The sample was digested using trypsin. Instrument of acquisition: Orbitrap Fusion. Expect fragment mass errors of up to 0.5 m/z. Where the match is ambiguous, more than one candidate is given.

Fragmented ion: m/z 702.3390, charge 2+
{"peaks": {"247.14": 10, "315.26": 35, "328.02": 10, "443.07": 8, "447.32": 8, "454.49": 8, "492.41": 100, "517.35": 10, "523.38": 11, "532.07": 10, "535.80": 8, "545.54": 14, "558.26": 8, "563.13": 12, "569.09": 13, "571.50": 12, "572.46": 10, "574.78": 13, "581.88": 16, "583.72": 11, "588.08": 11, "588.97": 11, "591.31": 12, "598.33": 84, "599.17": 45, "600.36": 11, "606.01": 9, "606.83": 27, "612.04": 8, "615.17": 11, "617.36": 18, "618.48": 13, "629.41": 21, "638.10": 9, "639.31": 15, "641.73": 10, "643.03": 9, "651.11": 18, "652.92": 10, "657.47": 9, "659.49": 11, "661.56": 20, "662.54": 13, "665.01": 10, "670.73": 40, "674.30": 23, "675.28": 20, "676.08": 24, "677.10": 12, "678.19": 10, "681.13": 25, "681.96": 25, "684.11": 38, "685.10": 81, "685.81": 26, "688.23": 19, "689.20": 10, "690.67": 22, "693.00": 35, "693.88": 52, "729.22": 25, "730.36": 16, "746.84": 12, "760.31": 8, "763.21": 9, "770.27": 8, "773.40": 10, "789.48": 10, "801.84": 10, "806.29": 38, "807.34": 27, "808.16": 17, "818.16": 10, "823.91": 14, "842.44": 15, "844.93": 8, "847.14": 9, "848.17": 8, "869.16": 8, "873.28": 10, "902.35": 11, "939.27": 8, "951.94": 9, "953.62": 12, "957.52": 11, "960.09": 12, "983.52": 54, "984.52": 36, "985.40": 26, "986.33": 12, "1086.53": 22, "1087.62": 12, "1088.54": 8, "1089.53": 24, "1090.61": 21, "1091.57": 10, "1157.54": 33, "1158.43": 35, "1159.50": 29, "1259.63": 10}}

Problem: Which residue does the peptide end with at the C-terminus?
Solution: K, lysine.

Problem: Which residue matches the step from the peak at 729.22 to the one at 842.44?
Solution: Measured gap 113.22 versus residue mass 113.08: a match to leucine or isoleucine (L/I).

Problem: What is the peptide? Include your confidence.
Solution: M[+15.9949]VAEDLMPWPAK, probability 0.99

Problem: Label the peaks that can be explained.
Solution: [(247.14, "b2+"), (315.26, "y3+"), (447.32, "b4+"), (598.33, "y5+"), (693.00, "p-H2O++"), (729.22, "y6+"), (730.36, "y6+ isotope"), (806.29, "b7+"), (842.44, "y7+"), (957.52, "y8+"), (1086.53, "y9+"), (1087.62, "y9+ isotope"), (1089.53, "b9+"), (1157.54, "y10+")]